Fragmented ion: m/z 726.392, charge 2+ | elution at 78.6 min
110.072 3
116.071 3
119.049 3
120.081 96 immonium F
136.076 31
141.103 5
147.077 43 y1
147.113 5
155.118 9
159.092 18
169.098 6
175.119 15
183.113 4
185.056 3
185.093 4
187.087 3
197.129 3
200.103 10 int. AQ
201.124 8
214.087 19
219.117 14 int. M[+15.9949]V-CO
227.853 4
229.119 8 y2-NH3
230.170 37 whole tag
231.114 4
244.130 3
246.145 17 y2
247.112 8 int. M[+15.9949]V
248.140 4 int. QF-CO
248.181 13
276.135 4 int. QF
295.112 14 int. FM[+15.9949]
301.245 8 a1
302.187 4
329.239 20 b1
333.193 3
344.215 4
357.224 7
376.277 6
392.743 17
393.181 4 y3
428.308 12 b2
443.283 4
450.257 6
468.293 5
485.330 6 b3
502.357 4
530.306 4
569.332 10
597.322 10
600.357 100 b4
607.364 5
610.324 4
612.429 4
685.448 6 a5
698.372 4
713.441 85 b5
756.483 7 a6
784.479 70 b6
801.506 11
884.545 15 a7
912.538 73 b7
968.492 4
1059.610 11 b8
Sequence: [+229.1629]-VVGDLAQFM[+15.9949]VQ 99%
Mods: a TMT 6/10/11-plex tag on the N-terminus and oxidation on M9 | Formula: C62[13C]4H107N14[15N]O19S | Calculated monoisotopic mass: 1450.7693 Da | Cleavages seen: 10 of 10 | Neutral mass: 1450.769 Da

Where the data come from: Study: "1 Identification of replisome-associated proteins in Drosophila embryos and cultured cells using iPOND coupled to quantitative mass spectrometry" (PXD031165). Material from Drosophila melanogaster was analysed. Sample details: extract: iPOND streptavidin pull-down of EdU-labelled nascent chromatin; multiplexed conditions: EdU pulse and thymidine chase replicates. For digestion, trypsin was used. Frag. method: HCD.